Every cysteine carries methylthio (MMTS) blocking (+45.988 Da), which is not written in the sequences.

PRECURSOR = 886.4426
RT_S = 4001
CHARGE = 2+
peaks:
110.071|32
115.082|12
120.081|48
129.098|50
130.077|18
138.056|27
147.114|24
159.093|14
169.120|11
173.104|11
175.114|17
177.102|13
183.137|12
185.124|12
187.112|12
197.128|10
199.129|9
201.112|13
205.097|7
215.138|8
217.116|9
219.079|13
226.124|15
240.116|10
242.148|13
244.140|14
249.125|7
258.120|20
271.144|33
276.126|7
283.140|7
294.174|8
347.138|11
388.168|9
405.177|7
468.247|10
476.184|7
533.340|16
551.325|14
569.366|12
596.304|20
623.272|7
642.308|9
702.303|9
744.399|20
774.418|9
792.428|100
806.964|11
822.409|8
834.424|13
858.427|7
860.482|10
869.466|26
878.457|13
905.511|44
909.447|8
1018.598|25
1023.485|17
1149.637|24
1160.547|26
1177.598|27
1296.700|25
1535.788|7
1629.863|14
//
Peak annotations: 147.114 = y1 +K; 468.247 = y4 +SSF; 596.304 = y6 +GA; 792.428 = y8 +PV; 905.511 = y9 +L; 1018.598 = y10 +I; 1149.637 = y11 +M; 1296.700 = y12 +F; 219.079 = b2 +AM[Oxidation]; 347.138 = b3 +Q; 476.184 = b4 +E; 774.418 = y8-H2O; 1535.788 = y14-H2O; 283.140 = b3-CH4SO; 405.177 = QEF internal; 120.081 = Imm-F
Proposed sequence: AM[Oxidation]QEFMILPVGASSFK (confidence 0.99)
Modified residues: oxidation on M2
Calculated mass: 1770.8685 Da
Bonds covered: 10 of 15
Peptide ends: one end was not made by the enzyme
Order not fixed by the main ion series: A1-M2, P9-V10, G11-A12, S13-F15

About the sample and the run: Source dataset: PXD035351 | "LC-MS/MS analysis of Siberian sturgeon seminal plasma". This sample is of Acipenser baerii origin. The proteins underwent trypsin digestion. Tandem mass spectra were obtained on Orbitrap Exploris 480.